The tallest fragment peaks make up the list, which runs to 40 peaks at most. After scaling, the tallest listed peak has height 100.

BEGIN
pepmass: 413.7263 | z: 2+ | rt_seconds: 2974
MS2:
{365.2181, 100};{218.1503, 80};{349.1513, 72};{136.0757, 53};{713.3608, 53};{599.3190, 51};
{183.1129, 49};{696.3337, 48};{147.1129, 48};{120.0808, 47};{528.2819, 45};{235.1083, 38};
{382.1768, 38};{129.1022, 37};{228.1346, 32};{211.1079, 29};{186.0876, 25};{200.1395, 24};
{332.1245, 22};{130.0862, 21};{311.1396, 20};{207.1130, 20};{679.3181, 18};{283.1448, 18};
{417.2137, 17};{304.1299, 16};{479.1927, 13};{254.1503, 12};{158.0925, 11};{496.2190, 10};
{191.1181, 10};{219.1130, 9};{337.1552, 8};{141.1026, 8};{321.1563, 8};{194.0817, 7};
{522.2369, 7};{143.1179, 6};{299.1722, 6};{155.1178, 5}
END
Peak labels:
147.1129	y1 +K
218.1503	y2 +A
365.2181	y3 +F
528.2819	y4 +Y
599.3190	y5 +A
713.3608	y6 +N
228.1346	b2 +LN
299.1722	b3 +A
129.1022	y1-H2O
130.0862	y1-NH3
696.3337	y6-NH3
211.1079	b2-NH3
200.1395	a2
158.0925	internal NA-CO
186.0876	internal NA
191.1181	internal FA-CO
207.1130	internal AY-CO
219.1130	internal FA
235.1083	internal AY
283.1448	internal YF-CO
311.1396	internal YF
349.1513	internal NAY
382.1768	internal AYF
496.2190	internal NAYF
120.0808	imm. F
136.0757	imm. Y
Peptide: LNAYFAK
Conf.: 0.99
PTMs: none | Elemental formula: C40H59N9O10 | Calculated mass: 825.4385 Da | Precursor mass error: -0.5 ppm | Share of listed intensity explained: 83% | Backbone bonds with an ion: 6 of 6 | Precursor neutral mass: 825.438 Da

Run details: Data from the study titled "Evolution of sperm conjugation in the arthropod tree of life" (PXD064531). Experimental condition: organism: Cuerna striata; material: spermatostyles (pooled from several males); extract: SDS-PAGE gel slice, in-gel tryptic digest; fraction: gel slice 3. The digestion used trypsin. Data were collected on Orbitrap Fusion Lumos.